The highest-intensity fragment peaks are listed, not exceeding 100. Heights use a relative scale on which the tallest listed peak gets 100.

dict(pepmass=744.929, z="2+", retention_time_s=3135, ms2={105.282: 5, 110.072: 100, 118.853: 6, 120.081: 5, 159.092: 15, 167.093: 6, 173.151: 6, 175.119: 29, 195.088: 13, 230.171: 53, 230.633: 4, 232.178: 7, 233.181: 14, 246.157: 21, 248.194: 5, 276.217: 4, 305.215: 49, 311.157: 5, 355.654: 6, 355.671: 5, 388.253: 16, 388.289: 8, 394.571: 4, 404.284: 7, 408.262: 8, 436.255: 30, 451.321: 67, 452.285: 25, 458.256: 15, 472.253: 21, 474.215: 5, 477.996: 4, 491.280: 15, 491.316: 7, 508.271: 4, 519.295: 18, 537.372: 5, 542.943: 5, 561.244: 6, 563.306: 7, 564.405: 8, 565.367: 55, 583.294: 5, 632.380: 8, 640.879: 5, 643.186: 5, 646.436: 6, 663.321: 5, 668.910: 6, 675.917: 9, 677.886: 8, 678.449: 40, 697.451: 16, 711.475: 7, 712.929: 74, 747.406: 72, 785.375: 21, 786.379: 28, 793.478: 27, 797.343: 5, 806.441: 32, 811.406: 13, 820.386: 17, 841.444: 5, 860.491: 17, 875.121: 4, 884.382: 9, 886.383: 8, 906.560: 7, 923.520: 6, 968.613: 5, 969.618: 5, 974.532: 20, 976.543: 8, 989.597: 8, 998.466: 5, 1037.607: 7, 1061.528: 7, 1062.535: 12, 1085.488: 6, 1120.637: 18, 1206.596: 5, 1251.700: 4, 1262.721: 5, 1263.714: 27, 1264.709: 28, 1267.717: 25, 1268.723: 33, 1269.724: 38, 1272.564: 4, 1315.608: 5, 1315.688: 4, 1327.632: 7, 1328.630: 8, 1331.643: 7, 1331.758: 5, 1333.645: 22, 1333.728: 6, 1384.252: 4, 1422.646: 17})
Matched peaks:
451.321  y1 +K(tmtpro)
565.367  y2 +N
678.449  y3 +L
793.478  y4 +D
906.560  y5 +L
436.255  b1 +(tmtpro)-M
583.294  b2 +M(ox)
811.406  b4 +LD
989.597  y6-CH4SO
519.295  b2-CH4SO
632.380  b3-CH4SO
747.406  b4-CH4SO
860.491  b5-CH4SO
974.532  b6-CH4SO
408.262  a1
712.929  p-CH4SO²⁺
305.215  intact tag
Interpretation: (tmtpro)-MM(ox)LDLNK(tmtpro)
Assignment confidence: moderate
Other contenders: (tmtpro)-M(ox)MLDLNK(tmtpro) (very weak)
Precursor neutral mass: 1487.843 Da

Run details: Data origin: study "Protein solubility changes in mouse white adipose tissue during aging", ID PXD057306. The specimen is from Mus musculus. Conditions of this sample: run type: fraction series; material: white adipose tissue; fraction: basic pH reverse phase fraction 40. Proteins were cut into peptides with trypsin. Which instrument and fragmentation? Q Exactive HF and HCD.